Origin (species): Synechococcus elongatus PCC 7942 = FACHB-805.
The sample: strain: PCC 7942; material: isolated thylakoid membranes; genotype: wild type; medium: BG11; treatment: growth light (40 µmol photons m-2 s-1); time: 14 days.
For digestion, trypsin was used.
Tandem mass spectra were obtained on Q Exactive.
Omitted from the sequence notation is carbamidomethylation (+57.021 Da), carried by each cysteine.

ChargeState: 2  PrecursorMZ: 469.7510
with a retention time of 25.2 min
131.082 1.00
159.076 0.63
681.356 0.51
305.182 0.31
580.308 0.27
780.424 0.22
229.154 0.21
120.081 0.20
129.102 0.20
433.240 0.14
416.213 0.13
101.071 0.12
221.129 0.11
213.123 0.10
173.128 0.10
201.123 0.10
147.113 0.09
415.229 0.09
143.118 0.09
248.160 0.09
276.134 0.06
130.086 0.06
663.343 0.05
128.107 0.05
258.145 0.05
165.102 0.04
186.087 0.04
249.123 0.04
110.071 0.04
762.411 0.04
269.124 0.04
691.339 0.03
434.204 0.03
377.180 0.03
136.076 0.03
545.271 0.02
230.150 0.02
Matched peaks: imm(Q) 101.071; imm(F) 120.081; y1-H2O 129.102; y1-NH3 130.086; a2 131.082; y1 147.113; b2 159.076; VT-CO internal 173.128; QG internal 186.087; VT internal 201.123; TF-CO internal 221.129; a3 230.150; y2 248.160; TF internal 249.123; b3 258.145; FQ internal 276.134; y3 305.182; TFQ internal 377.180; y4-H2O 415.229; y4-NH3 416.213; y4 433.240; TFQG internal 434.204; y5 580.308; y6-H2O 663.343; y6 681.356; b7 691.339; y7-H2O 762.411; y7 780.424
Call: SAVTFQGTK
Probability: 99%
Mods: none | Formula: C41H67N11O14 | Theoretical neutral mass: 937.4869 Da | Mass error: +0.6 ppm | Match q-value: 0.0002 | From protein: Inner membrane protein-like (Synpcc7942_1617, Q31MS2) | Location: 179-187 | Taxon: Synechococcus elongatus | Observed mass: 937.487 Da | Order not fixed by the main ion series: S1-A2